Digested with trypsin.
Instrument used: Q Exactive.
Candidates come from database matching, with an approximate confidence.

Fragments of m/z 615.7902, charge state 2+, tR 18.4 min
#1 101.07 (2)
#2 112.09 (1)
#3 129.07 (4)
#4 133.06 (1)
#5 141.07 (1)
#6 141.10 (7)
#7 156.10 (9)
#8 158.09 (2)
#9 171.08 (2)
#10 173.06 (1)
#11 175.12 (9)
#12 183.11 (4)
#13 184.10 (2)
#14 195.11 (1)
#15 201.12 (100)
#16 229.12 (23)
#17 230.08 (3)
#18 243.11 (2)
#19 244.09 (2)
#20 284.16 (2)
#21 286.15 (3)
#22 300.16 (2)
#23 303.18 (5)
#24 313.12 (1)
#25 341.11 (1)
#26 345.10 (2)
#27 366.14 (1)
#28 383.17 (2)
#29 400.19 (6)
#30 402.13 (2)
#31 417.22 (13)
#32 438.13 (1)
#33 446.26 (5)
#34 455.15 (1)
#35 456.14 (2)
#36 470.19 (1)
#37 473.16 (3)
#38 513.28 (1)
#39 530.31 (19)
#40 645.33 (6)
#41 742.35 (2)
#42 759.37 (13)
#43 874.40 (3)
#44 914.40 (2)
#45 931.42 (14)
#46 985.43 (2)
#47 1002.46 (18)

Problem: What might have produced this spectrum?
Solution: {"DIAGDNDINQR": 0.99}

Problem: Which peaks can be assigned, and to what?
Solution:
101.07  imm Q
112.09  imm R-NH3
129.07  AG internal
158.09  y1-NH3+
173.06  GD internal
175.12  y1+
201.12  a2+
229.12  b2+
230.08  DN internal
243.11  NQ internal
244.09  AGD internal
286.15  y2-NH3+
300.16  b3+
303.18  y2+
345.10  DND internal
400.19  y3-NH3+
402.13  GDND internal
417.22  y3+
513.28  y4-NH3+
530.31  y4+
645.33  y5+
742.35  y6-NH3+
759.37  y6+
874.40  y7+
914.40  y8-NH3+
931.42  y8+
985.43  y9-NH3+
1002.46  y9+

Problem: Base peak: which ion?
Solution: m/z 201.12 is a2+: the first 2 residues (DI), charge 1+, minus CO.

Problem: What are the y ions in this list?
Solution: y1, y2, y3, y4, y5, y6, y7, y8 and y9.